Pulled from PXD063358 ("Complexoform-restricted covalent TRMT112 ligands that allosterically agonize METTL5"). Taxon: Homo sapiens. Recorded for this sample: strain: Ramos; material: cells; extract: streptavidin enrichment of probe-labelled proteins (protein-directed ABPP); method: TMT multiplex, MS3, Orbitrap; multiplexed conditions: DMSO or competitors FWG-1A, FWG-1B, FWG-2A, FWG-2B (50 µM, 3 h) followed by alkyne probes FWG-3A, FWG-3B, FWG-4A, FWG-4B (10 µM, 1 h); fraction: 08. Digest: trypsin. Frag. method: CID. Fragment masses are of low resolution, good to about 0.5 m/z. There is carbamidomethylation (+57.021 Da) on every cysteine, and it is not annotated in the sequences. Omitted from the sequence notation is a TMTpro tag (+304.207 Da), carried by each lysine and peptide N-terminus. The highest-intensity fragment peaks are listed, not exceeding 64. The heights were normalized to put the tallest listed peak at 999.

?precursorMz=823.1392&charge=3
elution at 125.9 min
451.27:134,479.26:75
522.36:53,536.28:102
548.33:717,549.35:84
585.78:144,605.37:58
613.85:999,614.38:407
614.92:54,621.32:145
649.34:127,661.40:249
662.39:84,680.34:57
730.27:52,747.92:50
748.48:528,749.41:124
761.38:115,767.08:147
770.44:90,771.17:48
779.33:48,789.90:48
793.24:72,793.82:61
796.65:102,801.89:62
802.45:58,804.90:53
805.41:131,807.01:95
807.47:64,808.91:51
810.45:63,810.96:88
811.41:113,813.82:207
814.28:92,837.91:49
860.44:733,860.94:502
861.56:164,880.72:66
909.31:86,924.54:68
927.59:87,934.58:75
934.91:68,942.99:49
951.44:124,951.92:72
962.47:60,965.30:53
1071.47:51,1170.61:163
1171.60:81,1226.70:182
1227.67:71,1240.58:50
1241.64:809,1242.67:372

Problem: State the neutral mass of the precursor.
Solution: 2466.396 Da = 3 × (m/z − 1.00728).

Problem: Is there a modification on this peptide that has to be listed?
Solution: No.

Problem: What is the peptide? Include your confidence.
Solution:
* VVEEYFVAPPGNISLPK | secure, 99%

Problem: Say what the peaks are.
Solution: 451.27: y_1 +K | 548.33: y_2 +P | 661.40: y_3 +L | 748.48: y_4 +S | 861.56: y_5 +I | 1226.70: y_9 | 613.85: y_9^2 | 649.34: y_10^2 +A | 761.38: b_4 | 924.54: b_5 +Y | 1071.47: b_6 +F | 1170.61: b_7 +V | 585.78: b_7^2 | 1241.64: b_8 +A | 621.32: b_8^2 | 860.44: b_13^2 | 951.44: b_15-H2O^2 | 549.35: y_2 M+1 | 662.39: y_3 M+1 | 749.41: y_4 M+1 | 1171.60: b_7 M+1 | 1227.67: y_9 M+1 | 1242.67: b_8 M+1

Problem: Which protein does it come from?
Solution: Glutamyl-tRNA(Gln) amidotransferase subunit C, mitochondrial (GATC, O43716), residues 110 to 126.

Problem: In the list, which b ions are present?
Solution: b4, b5, b6, b7, b8 and b13.

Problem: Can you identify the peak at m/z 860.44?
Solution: The m/z 860.44 peak is b_13^2, meaning the first 13 residues (VVEEYFVAPPGNI), charge 2+.

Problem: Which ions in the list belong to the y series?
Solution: y1, y2, y3, y4, y5, y9 and y10.